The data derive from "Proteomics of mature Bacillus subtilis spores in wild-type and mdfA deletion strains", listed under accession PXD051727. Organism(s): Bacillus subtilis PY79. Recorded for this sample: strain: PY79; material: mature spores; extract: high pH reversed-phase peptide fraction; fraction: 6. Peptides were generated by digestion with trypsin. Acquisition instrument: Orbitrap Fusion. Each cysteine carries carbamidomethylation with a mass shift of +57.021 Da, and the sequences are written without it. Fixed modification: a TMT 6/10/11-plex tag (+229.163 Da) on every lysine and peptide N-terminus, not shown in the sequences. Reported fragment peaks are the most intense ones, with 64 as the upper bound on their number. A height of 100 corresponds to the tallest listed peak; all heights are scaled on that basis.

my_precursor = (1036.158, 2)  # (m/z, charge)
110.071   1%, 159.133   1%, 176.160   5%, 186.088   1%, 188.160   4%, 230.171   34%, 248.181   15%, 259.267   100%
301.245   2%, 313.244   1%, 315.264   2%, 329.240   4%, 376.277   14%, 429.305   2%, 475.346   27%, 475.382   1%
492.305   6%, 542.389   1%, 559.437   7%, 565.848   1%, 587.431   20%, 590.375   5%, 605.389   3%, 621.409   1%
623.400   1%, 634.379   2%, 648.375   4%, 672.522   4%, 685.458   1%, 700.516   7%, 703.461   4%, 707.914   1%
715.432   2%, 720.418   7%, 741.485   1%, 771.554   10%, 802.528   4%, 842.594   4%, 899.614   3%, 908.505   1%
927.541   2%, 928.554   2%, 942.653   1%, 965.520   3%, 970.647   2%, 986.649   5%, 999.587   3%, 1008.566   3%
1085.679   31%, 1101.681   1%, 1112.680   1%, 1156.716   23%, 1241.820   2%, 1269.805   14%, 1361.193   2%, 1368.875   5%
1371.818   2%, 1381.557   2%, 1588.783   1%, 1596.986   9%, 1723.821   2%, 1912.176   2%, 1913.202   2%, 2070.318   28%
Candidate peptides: {"KIAAGADAIVLDVK": "99%"}
Bonds covered: 13 of 13
Measured neutral mass: 2070.301 Da
Labelled peaks: whole tag at 230.171, y1 at 376.277, y2 at 475.346, a1 at 559.437, b1 at 587.431, y3 at 590.375, a2 at 672.522, b2 at 700.516, y4 at 703.461, b11^2+ at 741.485, b3 at 771.554, y5 at 802.528, b4 at 842.594, b5 at 899.614, a6 at 942.653, b6 at 970.647, y7 at 986.649, b7 at 1085.679, y8 at 1101.681, b8 at 1156.716, b9 at 1269.805, b10 at 1368.875, y12 at 1371.818, b12 at 1596.986